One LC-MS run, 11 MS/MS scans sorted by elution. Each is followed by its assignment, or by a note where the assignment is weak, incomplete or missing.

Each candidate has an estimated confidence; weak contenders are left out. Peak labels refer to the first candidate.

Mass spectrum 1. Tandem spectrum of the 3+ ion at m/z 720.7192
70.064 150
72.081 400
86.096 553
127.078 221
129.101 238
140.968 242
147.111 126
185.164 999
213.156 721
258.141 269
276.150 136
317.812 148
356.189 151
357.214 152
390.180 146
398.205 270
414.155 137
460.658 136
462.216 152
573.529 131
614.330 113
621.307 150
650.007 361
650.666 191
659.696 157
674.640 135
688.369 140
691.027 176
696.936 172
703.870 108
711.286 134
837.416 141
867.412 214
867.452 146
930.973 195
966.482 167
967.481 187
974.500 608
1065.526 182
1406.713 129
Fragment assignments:
ion	m/z
imm(P)	70.06
imm(V)	72.08
imm(L/I)	86.10
y(1)-H2O	129.10
y(1)	147.11
a(2)	185.16
b(2)	213.16
y(2)-H2O	258.14
y(2)	276.15
b(4)	357.21
y(4)	462.22
y(12)^2+	703.87
y(7)	867.41
y(17)^2+	930.97
y(8)	966.48
y(8) isotope	967.48
y(18)^2+	974.50
y(12)	1406.71
Likeliest peptide: VISGPGDKPMIVVNYKGEEK, highly likely, 90%

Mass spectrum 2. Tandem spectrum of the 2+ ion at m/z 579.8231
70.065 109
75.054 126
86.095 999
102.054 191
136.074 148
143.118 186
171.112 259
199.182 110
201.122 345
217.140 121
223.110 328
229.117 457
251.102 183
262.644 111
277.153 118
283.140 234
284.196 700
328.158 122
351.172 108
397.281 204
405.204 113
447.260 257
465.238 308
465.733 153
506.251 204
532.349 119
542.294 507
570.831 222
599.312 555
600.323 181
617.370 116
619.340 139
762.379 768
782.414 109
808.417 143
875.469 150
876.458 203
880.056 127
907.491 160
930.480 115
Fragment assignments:
ion	m/z
imm(P)	70.07
imm(L/I)	86.10
imm(Y)	136.07
a(2)	143.12
b(2)	171.11
y(6)-H2O^2+	262.64
int. LY	277.15
b(3)	284.20
b(4)	397.28
int. LLYG	447.26
y(6)	542.29
precursor-H2O^2+	570.83
y(7)	599.31
b(6)	617.37
y(8)	762.38
y(9)	875.47
Likeliest peptide: GILLYGPPGSGK, highly likely, 90%

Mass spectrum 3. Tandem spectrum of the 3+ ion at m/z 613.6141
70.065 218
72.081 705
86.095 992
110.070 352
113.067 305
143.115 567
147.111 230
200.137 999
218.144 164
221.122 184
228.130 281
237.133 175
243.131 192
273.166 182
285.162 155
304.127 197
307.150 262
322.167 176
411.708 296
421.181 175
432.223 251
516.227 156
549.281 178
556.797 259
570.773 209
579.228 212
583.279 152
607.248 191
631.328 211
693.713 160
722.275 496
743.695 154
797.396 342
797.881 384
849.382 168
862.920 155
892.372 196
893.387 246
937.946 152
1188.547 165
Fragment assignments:
ion	m/z
imm(V)	72.08
imm(L/I)	86.10
y(1)	147.11
a(2)	200.14
b(2)	228.13
y(5)^2+	304.13
y(3)	421.18
b(4)	432.22
y(5)	607.25
y(6)	722.28
y(8)	892.37
Likeliest peptide: NIGFVSDDVGLDADNC(cam)K, highly likely, 90%

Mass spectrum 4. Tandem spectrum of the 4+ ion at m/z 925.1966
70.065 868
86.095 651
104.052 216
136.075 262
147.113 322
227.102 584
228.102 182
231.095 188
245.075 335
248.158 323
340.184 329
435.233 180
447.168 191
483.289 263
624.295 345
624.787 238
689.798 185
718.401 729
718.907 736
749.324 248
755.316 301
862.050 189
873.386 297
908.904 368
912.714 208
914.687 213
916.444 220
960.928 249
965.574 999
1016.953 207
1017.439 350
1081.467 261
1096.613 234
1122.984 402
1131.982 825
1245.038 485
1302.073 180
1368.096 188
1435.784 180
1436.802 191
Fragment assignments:
ion	m/z
imm(P)	70.07
imm(L/I)	86.10
imm(M)	104.05
imm(Y)	136.08
y(1)	147.11
int. PE	227.10
int. ET	231.10
int. DE	245.08
y(2)	248.16
int. PEL	340.18
int. PLSH	435.23
int. TDET	447.17
y(9)^2+	483.29
b(12)^2+	624.30
b(13)^2+	689.80
y(13)^2+	718.40
y(13)^2+ isotope	718.91
b(16)^2+	873.39
b(17)^2+	908.90
y(9)	965.57
b(19)^2+	1016.95
b(20)^2+	1081.47
y(10)	1096.61
b(21)-H2O^2+	1122.98
b(21)^2+	1131.98
b(23)^2+	1245.04
y(13)	1435.78
Likeliest peptide: RPEEIGAGDQGHMFGYATDETPELMPLSHVLATK, highly likely, 90%

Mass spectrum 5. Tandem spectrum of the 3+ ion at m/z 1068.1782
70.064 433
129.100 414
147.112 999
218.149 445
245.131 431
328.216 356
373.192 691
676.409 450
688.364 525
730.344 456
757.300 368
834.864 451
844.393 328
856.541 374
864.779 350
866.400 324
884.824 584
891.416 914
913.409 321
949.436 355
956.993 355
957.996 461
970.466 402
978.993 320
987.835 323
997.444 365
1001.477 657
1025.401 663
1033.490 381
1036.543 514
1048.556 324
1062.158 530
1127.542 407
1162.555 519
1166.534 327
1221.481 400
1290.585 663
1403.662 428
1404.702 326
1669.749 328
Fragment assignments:
ion	m/z
imm(P)	70.06
y(1)-H2O	129.10
y(1)	147.11
y(2)	218.15
b(2)	245.13
b(3)	373.19
y(6)	688.36
b(9)	913.41
b(10)-NH3	997.44
y(9)	1033.49
precursor-H2O^3+	1062.16
b(11)	1127.54
y(11)	1290.59
y(12)	1403.66
b(17)-NH3	1669.75
Likeliest peptide: MLQGPDGDVTITNDGATILEQMDVDNQIAK, highly likely, 90%

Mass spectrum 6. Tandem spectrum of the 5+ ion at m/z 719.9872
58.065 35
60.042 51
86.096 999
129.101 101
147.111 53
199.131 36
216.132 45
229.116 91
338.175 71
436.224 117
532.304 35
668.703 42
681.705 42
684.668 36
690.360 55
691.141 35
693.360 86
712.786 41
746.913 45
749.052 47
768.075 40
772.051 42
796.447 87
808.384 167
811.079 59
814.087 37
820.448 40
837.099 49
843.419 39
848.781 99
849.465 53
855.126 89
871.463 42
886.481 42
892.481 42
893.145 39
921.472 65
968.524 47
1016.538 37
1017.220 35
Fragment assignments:
ion	m/z
imm(L/I)	86.10
y(1)-H2O	129.10
y(1)	147.11
b(2)	216.13
int. LD	229.12
y(7)-H2O^2+	338.18
y(4)	436.22
b(12)^2+	690.36
y(7)	693.36
b(13)^2+	746.91
b(14)^2+	796.45
y(8)	808.38
b(24)^3+	892.48
y(9)	921.47
b(26)^3+	968.52
b(28)^3+	1016.54
Likeliest peptide: SKLDAQPELFIHIVPDKTNNTLSIIDSGIGMTK, highly likely, 90%

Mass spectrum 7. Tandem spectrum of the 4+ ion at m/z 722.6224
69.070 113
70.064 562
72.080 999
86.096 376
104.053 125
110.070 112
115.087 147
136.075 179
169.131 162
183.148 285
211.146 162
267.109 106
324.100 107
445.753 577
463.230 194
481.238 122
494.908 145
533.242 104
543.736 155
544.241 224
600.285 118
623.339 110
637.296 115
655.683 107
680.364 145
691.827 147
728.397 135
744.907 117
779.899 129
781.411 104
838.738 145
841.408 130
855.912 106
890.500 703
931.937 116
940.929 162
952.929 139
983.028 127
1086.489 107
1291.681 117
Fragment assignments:
ion	m/z
imm(P)	70.06
imm(V)	72.08
imm(L/I)	86.10
imm(M)	104.05
imm(H)	110.07
imm(Y)	136.08
int. PI-CO	183.15
int. PI	211.15
b(2)	324.10
y(8)^2+	445.75
b(9)^2+	543.74
b(10)^2+	600.29
y(6)	680.36
b(12)-H2O^2+	691.83
b(7)	841.41
b(15)^2+	855.91
y(8)	890.50
b(17)-H2O^2+	940.93
b(9)	1086.49
y(12)	1291.68
Likeliest peptide: YC(cam)PHALVNMISNPVNSTVPIASEVFK, highly likely, 90%

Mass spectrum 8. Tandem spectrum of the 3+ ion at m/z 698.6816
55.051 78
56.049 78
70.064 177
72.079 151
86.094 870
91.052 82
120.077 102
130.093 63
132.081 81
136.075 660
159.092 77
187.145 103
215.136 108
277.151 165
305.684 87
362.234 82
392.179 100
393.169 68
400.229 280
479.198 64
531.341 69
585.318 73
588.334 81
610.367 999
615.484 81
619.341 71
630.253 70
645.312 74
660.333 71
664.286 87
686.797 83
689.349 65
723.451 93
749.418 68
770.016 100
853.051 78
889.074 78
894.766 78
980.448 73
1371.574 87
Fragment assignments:
ion	m/z
imm(P)	70.06
imm(V)	72.08
imm(L/I)	86.09
imm(Y)	136.08
b(2)	277.15
y(5)^2+	305.68
y(6)^2+	362.23
b(3)	392.18
y(3)	400.23
y(5)	610.37
y(6)	723.45
b(11)	1371.57
Likeliest peptide: IYDLMDEVDNYIPIPQR, highly likely, 90%

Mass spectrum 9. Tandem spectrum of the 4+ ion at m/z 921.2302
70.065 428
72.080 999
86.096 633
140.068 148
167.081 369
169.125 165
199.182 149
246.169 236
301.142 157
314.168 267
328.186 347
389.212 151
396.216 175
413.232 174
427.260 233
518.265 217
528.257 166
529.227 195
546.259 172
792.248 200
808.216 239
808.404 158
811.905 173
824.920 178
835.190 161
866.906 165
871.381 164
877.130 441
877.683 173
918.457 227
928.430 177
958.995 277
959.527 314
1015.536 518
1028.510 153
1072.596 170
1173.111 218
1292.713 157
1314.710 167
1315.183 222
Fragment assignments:
ion	m/z
imm(P)	70.07
imm(V)	72.08
imm(L/I)	86.10
int. DVV	314.17
b(3)	328.19
b(4)	427.26
y(16)^2+	959.00
y(17)^2+	1015.54
y(20)^2+	1173.11
y(23)^2+	1314.71
Likeliest peptide: IDVVVSNAAANPSVDSILETQDSVLDKLWEINVK, about even, 60%

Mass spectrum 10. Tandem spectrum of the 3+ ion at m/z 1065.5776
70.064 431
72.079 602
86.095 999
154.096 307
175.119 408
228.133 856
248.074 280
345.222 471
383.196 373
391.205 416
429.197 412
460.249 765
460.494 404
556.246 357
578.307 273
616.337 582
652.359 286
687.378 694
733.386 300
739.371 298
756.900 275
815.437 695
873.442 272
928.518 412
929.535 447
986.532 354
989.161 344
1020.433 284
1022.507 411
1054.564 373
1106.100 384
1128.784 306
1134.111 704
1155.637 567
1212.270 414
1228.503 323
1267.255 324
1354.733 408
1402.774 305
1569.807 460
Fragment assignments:
ion	m/z
imm(P)	70.06
imm(V)	72.08
imm(L/I)	86.10
y(1)	175.12
b(2)	228.13
y(3)	345.22
y(4)	460.25
y(6)	616.34
y(7)	687.38
y(14)-NH3^2+	733.39
y(8)	815.44
y(9)	928.52
y(11)	1155.64
y(13)	1354.73
y(28)^2+	1402.77
y(15)	1569.81
Likeliest peptide: LNYPGLDVIGGNVVTISQAQNLIQAGVDGLR, highly likely, 90%

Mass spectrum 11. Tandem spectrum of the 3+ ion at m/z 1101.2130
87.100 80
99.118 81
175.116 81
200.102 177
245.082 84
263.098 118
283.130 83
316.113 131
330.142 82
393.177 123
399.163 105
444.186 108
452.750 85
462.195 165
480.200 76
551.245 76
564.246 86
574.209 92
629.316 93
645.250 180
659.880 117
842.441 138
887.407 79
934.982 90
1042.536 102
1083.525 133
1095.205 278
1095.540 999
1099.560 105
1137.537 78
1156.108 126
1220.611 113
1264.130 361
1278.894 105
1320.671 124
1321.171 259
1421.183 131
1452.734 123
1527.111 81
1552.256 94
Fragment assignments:
ion	m/z
y(1)	175.12
b(2)	200.10
int. DEA	316.11
b(3)-NH3	330.14
b(4)-H2O	444.19
b(4)	462.20
b(5)-NH3	574.21
b(6)-NH3	645.25
y(16)^2+	934.98
precursor-H2O^3+	1095.21
precursor-NH3^3+	1095.54
y(19)^2+	1099.56
y(20)^2+	1156.11
y(21)^2+	1220.61
y(22)^2+	1264.13
y(23)^2+	1320.67
y(23)^2+ isotope	1321.17
Likeliest peptide: QAFDEAISELDTLGEDSYKDSTLIMQLLR, highly likely, 90%

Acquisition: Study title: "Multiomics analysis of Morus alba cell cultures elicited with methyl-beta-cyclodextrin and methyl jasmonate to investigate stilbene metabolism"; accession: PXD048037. The biological source of the sample is Morus alba. Digestion enzyme: trypsin. Fragmentation was carried out by CID, with 6550 iFunnel Q-TOF LC/MS as the instrument.